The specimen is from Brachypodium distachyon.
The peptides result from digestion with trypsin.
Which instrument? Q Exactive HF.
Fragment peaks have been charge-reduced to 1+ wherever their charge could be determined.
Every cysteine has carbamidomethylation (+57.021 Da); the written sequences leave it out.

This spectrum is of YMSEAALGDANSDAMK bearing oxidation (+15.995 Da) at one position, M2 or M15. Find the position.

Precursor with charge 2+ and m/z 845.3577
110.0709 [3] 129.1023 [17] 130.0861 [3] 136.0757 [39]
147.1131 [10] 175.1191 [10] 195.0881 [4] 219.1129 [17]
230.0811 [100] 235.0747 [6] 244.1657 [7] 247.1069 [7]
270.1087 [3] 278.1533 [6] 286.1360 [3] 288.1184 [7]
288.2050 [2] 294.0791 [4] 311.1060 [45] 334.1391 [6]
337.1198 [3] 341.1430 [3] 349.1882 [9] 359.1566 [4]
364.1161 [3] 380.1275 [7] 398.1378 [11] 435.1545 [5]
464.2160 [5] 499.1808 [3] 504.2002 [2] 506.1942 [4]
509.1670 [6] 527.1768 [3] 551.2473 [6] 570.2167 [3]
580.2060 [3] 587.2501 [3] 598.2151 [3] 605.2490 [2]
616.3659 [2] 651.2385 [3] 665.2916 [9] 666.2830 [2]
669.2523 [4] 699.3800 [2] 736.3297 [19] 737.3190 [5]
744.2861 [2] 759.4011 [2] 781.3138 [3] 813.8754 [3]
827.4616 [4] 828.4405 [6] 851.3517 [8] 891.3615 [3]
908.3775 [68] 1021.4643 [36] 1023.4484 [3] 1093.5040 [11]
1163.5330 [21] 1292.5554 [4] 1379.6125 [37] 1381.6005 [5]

A fit to b(2) at 311.1060, y(9) at 908.3775 and y(14) at 1379.6125 is obtained with M2 and not with M15. YM(+15.99)SEAALGDANSDAMK, with M2 as the site.

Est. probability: 99%
Assignments:
y(9)	908.38
b(2)	311.11
immonium Y	136.08
y(14)	1379.61
y(10)	1021.46
y(12)	1163.53
y(7)	736.33
y(1)-18	129.10
b(3)	398.14
y(1)	147.11
y(3)	349.19
y(6)	665.29
y(8)	851.35
b(2)-64	247.11
int(SEA)	288.12
b(3)-18	380.13
b(4)-18	509.17
y(5)	551.25
int(M(+15.99)S)	235.07
y(2)	278.15
b(3)-64	334.14
y(4)	464.22
int(M(+15.99)SEA)	435.15
b(6)	669.25
int(SEAA)	359.16
y(1)-17	130.09
int(M(+15.99)SE)	364.12
b(5)-18	580.21
int(SEA-18)	270.11
b(4)	527.18
b(5)	598.22
y(9)-17	891.36
b(6)-18	651.24